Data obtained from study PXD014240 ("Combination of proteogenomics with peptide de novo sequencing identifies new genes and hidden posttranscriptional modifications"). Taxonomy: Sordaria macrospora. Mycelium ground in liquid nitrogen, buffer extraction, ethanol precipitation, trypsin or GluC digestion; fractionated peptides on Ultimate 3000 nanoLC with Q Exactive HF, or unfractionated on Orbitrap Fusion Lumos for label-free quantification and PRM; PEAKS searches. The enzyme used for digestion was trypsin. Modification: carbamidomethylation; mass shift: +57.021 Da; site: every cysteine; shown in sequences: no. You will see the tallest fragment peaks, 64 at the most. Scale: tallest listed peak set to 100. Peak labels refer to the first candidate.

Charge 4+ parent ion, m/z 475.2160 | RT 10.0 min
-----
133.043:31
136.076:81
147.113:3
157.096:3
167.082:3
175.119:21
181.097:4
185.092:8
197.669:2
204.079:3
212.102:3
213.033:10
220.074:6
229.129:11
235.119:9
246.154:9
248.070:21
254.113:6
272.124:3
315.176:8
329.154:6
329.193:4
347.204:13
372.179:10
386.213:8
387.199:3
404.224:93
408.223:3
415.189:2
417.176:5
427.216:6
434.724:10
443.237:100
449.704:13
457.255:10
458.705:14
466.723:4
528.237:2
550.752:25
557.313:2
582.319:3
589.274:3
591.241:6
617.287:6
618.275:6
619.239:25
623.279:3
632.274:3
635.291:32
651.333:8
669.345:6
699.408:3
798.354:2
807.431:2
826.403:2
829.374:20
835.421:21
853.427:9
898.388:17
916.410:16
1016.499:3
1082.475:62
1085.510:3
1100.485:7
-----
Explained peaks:
133.043 → Imm-C(cam)
136.076 → Imm-Y
157.096 → int(SP-CO)
167.082 → int(SP-H2O)
175.119 → y1
185.092 → int(SP)
220.074 → a2
229.129 → y2-NH3
235.119 → int(PH)
246.154 → y2
248.070 → b2
254.113 → int(SPS-H2O)
272.124 → int(SPS)
329.193 → y3-H2O
347.204 → y3
372.179 → int(PHH)
386.213 → y4-H2O
387.199 → y4-NH3
404.224 → y4
415.189 → b7++
449.704 → b8-H2O++
457.255 → y5-H2O
458.705 → b8++
550.752 → b10++
591.241 → a5
617.287 → y6-H2O
618.275 → y6-NH3
619.239 → b5
623.279 → b11-H2O++
632.274 → b11++
635.291 → y6
669.345 → int(PHHPLS)
798.354 → y7
829.374 → b7
898.388 → b8-H2O
916.410 → b8
1082.475 → b10-H2O
1100.485 → b10
Shortlist: {"SCPHHPLSPSYCAGTAR": 0.99}
Modified residues: only the fixed ones
Molecular formula: C79H120N26O25S2
Theoretical neutral mass: 1896.8359 Da
Mass error: -0.5 ppm
Explained intensity: 73%
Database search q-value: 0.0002
From protein: TNT domain-containing protein (SMACR_01206, A0A8S8ZUK3)
Residues: 47-63
Species: Sordaria macrospora
Observed mass: 1896.835 Da
Peptide ends: one end was not made by the enzyme